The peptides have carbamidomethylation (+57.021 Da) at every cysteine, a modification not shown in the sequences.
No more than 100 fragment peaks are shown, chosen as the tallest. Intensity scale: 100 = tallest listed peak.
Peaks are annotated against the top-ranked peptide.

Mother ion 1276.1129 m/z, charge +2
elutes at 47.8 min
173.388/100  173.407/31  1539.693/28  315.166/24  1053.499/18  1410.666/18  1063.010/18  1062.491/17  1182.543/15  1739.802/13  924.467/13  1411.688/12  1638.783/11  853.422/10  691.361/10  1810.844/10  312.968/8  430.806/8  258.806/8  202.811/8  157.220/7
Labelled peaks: 853.422 is y6 | 924.467 is y7 +A | 1053.499 is y8 +E | 1182.543 is y9 +E | 1410.666 is y11 +DI | 1539.693 is y12 +E | 1638.783 is y13 +V | 1739.802 is y14 +T | 1810.844 is y15 +A | 1062.491 is y18++ +PES | 315.166 is b3 +TVN
Peptide call: TVNLPESATVEDIEEAYIESWR
Posterior probability: 0.99
Molecular formula: C112H171N27O41 | Calculated mass: 2550.2126 Da | Share of listed intensity explained: 46% | Bond coverage: 11 of 21 | Source protein: Vitamin B12-dependent ribonucleotide reductase (nrdJ, A0A0D8FYV7) | Protein positions: 646-667 | Protein's organism: Ferrimicrobium acidiphilum | Residues whose order the peaks leave open: T1-N3, P5-S7, D12-I13, Y17-R22

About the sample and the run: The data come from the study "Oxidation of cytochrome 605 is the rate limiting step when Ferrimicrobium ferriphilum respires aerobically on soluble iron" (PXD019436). Sample: Ferrimicrobium acidiphilum DSM 19497. Conditions of this sample: run type: fraction series; strain: DSM 19497; material: cells; fraction: basic reverse phase fraction 08. The proteins had been digested by trypsin. The mass spectrometer used was Orbitrap Fusion, with HCD as the fragmentation method.